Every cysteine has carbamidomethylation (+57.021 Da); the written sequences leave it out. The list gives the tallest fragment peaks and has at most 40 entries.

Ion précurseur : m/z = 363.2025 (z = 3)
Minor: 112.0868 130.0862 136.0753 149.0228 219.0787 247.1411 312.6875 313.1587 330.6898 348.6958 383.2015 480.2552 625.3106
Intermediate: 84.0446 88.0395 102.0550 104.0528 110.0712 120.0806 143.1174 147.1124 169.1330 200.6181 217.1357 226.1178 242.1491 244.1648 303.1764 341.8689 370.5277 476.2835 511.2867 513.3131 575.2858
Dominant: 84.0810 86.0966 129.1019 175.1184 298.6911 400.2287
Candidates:
1) M[+15.9949]ADKILPQR: 99%
PTMs: oxidation on M1
Share of listed intensity explained: 62%
Order taken from the database: M1-A2, D3-I5
Assigned peaks: 84.0446 imm(Q-NH3) | 84.0810 imm(K-NH3) | 86.0966 imm(L/I) | 88.0395 imm(D) | 104.0528 imm(M) | 112.0868 imm(R-NH3) | 175.1184 y1 | 200.6181 y3^2+ | 219.0787 b2 | 226.1178 internal PQ | 303.1764 y2 | 341.8689 precursor-CH4SO^3+ | 383.2015 y3-NH3 | 400.2287 y3 | 511.2867 b5-CH4SO | 513.3131 y4 | 575.2858 b5

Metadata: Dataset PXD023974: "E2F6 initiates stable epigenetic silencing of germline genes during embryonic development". The sample was obtained from Mus musculus. Sample details: strain: E14TG2a embryonic stem cells; material: nuclear extract; genotype: 3xHA-E2F6 expressing; treatment: anti-HA immunoprecipitation. The data come from Q Exactive Plus.